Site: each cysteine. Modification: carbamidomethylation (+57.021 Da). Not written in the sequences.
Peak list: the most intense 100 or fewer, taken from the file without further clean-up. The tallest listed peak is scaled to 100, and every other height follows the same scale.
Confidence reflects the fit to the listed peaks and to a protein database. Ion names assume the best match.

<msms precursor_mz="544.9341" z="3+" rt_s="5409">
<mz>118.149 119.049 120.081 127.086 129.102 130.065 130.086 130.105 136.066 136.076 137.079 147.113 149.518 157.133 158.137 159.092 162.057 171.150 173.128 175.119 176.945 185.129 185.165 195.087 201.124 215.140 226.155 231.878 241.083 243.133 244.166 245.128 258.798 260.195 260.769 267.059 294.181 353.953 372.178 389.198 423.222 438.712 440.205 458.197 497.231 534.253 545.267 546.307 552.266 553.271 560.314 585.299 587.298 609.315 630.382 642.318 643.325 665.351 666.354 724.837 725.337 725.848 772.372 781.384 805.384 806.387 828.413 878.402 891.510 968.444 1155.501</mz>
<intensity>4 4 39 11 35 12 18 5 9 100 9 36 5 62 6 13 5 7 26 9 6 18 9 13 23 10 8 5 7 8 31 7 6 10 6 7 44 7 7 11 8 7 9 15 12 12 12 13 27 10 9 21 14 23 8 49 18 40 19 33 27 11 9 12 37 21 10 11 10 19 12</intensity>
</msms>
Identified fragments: immonium Y at 136.076; a2 at 157.133; b6 at 642.318; y2 at 294.181; y5 at 665.351; immonium F at 120.081; b7 at 805.384; y1 at 147.113; y1-H2O at 129.102; y11 2+ at 724.837; y11 2+ 13C at 725.337; y4 at 552.266; b7 13C at 806.387; y5 13C at 666.354; b8 at 968.444; b2 at 185.129; b6 13C at 643.325; y1-NH3 at 130.086; int DRAD at 458.197; y4-H2O at 534.253; y12 2+ at 781.384; y4 13C at 553.271; int LE-CO at 215.140; y6 at 828.413; y12-H2O 2+ at 772.372; immonium Y 13C at 137.079; y3 at 423.222; int LE at 243.133; int LEE at 372.178; a2 13C at 158.137; y1-H2O 13C at 130.105
Putative peptide: AIDRADYYLEEFK [almost certain, 99%]
Calculated mass: 1631.7831 Da | Explained intensity: 64% | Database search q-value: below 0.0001 | Organism: Mus musculus | Order taken from the database: D3-D6

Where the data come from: Biological source: Mus musculus. The sample: material: retina; genotype: wild type; health: healthy; time: postnatal day 38; setting: dark rearing to postnatal day 28, then cyclic light rearing for 9 days; sex: female. Peptides were generated by digestion with trypsin. Mass spectrometer Q Exactive, fragmentation HCD.